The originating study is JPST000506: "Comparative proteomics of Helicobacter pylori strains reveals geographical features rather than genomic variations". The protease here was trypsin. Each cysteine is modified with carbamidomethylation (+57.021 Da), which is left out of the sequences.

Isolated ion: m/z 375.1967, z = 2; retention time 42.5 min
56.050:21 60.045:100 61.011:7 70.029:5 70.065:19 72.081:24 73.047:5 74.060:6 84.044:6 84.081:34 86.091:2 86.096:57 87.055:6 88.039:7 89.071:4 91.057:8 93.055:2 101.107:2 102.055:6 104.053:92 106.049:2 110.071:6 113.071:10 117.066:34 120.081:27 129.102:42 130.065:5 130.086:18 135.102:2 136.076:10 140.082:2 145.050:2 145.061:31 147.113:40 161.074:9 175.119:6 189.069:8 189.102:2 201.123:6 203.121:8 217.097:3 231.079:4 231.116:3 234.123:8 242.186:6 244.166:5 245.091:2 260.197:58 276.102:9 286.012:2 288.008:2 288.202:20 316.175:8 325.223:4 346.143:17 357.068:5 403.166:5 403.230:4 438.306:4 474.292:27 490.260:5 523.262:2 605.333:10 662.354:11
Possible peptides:
1. SGMVDLK - 95%
Mods: none | Chemical formula: C31H56N8O11S | Precursor error: -0.1 ppm | Share of listed intensity explained: 72%
Matched peaks:
60.045 → a1
104.053 → imm(M)
260.197 → y2
86.096 → imm(L/I)
129.102 → y1-18
147.113 → y1
84.081 → imm(K-17)
117.066 → a2
145.061 → b2
474.292 → y4
72.081 → imm(V)
130.086 → y1-17
346.143 → internal-MVD
662.354 → y6
605.333 → y5
276.102 → b3
161.074 → internal-GM-28
189.069 → internal-GM
203.121 → internal-MV-28
88.039 → imm(D)
242.186 → y2-18
403.166 → internal-GMVD
231.116 → internal-MV
101.107 → imm(K)